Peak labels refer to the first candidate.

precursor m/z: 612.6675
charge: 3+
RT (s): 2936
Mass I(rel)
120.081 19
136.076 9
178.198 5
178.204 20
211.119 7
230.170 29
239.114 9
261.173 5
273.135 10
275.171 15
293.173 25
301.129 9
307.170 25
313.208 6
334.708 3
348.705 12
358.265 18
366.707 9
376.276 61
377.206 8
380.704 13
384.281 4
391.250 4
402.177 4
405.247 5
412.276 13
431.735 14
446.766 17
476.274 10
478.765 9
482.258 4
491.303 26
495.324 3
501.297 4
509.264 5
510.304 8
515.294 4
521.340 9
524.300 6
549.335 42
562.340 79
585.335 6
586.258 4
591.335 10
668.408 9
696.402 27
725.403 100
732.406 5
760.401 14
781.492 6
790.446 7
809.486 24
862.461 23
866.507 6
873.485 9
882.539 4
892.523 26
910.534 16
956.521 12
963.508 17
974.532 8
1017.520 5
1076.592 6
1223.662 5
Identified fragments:
y1 376.276
y2 491.303
y3 562.340
y4 725.403
y5 862.461
y5 2+ 431.735
y6 963.508
y6 2+ 482.258
y7 1076.592
y8 1223.662
b1 377.206
b2 476.274
b3 2+ 307.170
b4 760.401
b4 2+ 380.704
b5 873.485
b6 974.532
y1-H2O 358.265
b2-CH4SO 412.276
b3-CH4SO 549.335
b4-CH4SO 696.402
b5-CH4SO 809.486
b6-CH4SO 910.534
b6-H2O 956.521
b6-H2O 2+ 478.765
a3 585.335
a4 732.406
precursor-CH4SO 3+ 591.335
int. TH-CO 211.119
int. TH 239.114
int. HY-CO 273.135
int. HY 301.129
int. THY 402.177
immonium F 120.081
immonium Y 136.076
intact tag 230.170
Hits: {"[TMT6plex]-M[Oxidation]VHFLTHYADK[TMT6plex]": "99%"}
Calculated mass: 1834.9806 Da
Error: +0.1 ppm
Cleavages seen: 10 of 10
Source protein: PAT complex subunit CCDC47 (Ccdc47, Q9D024)
Location: 317-327
Organism: Mus musculus

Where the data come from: Source organism: Mus musculus. Experimental condition: run type: fraction series; material: liver; genotype: Hlcs floxed; time: 24 h fasted; tmt mix: eGFP-injected control and iCre-injected Hlcs liver knockout; fraction: 10. Digestion protease: trypsin. Tandem mass spectra were obtained on Orbitrap Fusion Lumos by means of HCD fragmentation.